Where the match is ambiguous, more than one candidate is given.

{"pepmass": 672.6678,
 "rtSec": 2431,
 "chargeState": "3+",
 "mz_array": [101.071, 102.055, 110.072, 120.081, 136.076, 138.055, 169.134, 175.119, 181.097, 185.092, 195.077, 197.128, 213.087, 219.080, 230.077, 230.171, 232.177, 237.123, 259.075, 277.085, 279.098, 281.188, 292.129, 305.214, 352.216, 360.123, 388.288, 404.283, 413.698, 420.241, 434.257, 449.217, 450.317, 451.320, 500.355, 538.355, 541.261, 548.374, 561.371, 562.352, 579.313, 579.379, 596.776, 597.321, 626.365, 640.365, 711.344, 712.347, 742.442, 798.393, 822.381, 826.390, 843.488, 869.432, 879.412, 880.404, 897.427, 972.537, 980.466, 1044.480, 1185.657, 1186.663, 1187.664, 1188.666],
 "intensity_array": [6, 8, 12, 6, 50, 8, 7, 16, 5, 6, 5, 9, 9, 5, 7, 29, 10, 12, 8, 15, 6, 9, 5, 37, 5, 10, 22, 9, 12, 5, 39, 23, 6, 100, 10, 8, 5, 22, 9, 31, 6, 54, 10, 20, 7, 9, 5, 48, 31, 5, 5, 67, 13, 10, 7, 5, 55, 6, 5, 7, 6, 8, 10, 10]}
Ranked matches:
  [TMTpro]-EYDNAM[Oxidation]ETYQK[TMTpro]	0.99
Modifications: a TMTpro tag on the N-terminus, oxidation on M6 and a TMTpro tag on K11 | Calculated monoisotopic mass: 2014.9803 Da | Precursor error: +0.6 ppm | Explained intensity: 65% | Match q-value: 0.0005 | Stretches of unproven order: none
Peak annotations:
451.320 → y1
579.379 → y2
742.442 → y3
843.488 → y4
972.537 → y5
434.257 → b1
597.321 → b2
712.347 → b3
826.390 → b4
897.427 → b5
561.371 → y2-H2O
562.352 → y2-NH3
579.313 → b2-H2O
879.412 → b5-H2O
880.404 → b5-NH3
980.466 → b6-CH4SO
798.393 → a4
869.432 → a5
219.080 → internal AM[Oxidation]
230.077 → internal DN
259.075 → internal M[Oxidation]E-H2O
277.085 → internal M[Oxidation]E
279.098 → internal YD
292.129 → internal YQ
101.071 → imm(Q)
102.055 → imm(E)
136.076 → imm(Y)
305.214 → intact tag

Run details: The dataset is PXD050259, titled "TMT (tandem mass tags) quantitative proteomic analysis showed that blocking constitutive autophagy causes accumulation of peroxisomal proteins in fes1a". The sample was obtained from Arabidopsis thaliana. Recorded for this sample: material: seedlings; medium: MS solid medium. Protease: trypsin. Fragmentation was carried out by HCD, with Q Exactive HF as the instrument.